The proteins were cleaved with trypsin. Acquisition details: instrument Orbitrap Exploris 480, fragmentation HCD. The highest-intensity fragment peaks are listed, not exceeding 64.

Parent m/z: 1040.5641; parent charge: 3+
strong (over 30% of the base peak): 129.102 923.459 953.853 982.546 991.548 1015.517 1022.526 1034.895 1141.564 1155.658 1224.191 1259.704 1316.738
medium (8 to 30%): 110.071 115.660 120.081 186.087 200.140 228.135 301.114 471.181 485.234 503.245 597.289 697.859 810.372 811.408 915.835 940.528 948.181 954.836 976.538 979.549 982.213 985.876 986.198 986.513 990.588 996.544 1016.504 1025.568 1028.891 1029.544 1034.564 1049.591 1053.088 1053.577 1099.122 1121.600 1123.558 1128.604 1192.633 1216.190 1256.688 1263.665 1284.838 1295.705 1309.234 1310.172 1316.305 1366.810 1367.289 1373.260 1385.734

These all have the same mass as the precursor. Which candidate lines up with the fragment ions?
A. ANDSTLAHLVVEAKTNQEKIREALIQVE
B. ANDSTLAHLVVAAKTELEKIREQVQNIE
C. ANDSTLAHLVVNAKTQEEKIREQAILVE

Choose B, ANDSTLAHLVVAAKTELEKIREQVQNIE. Series b and y, matched ions: 12 for A, 22 for B and 11 for C.

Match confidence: confident, 99%
Annotated peaks:
y4	503.245
y8	1015.517
y9	1128.604
y10	1256.688
y11	1385.734
y18++	1049.591
y19++	1099.122
y20++	1155.658
y21++	1224.191
y25+++	940.528
b2	186.087
b3	301.114
b8	810.372
b9	923.459
b10	1022.526
b11	1121.600
b12	1192.633
b13	1263.665
b19++	996.544
b20++	1053.088
b23++	1259.704
b24++	1309.234
b25++	1373.260
y4-H2O	485.234
y17-NH3++	991.548
b5-H2O	471.181
precursor-H2O+++	1034.564
precursor-NH3+++	1034.895
internal AK	200.140
internal QV	228.135
Imm-H	110.071